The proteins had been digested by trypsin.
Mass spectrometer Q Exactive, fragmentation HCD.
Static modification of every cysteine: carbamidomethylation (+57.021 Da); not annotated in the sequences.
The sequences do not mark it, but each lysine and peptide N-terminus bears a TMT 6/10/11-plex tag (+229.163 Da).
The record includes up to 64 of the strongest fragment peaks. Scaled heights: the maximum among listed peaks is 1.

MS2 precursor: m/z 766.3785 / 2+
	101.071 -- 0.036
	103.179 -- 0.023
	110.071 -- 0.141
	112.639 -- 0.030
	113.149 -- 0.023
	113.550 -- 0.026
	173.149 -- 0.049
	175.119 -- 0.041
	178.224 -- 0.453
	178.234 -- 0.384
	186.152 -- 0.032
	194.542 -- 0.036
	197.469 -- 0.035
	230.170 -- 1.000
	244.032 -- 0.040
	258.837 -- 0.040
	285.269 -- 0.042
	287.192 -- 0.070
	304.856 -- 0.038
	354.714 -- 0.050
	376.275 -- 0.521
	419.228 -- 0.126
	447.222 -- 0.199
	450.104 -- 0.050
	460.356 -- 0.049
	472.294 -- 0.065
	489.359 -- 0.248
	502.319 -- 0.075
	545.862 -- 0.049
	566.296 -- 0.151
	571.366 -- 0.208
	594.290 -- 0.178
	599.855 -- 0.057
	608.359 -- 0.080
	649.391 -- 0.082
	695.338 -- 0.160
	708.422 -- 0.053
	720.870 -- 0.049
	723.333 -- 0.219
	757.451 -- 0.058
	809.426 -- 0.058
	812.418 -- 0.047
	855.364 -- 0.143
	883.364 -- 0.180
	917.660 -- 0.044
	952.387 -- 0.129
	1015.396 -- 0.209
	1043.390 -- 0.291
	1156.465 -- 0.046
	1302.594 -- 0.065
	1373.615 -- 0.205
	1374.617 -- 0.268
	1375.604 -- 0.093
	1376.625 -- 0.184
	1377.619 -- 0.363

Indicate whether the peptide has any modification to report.
No, none.

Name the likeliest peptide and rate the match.
GCFECCIK
P(correct): 99%

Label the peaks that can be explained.
y1 (376.275) | y2 (489.359) | y3 (649.391) | y4 (809.426) | b1 (287.192) | b2 (447.222) | b3 (594.290) | b4 (723.333) | b5 (883.364) | b6 (1043.390) | a2 (419.228) | a3 (566.296) | a4 (695.338) | a5 (855.364) | a6 (1015.396) | whole tag (230.170)

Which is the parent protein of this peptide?
Neuronal membrane glycoprotein M6-a (Gpm6a, Q812E9), residues 13 to 20; it is shared, with other genes numbering 2.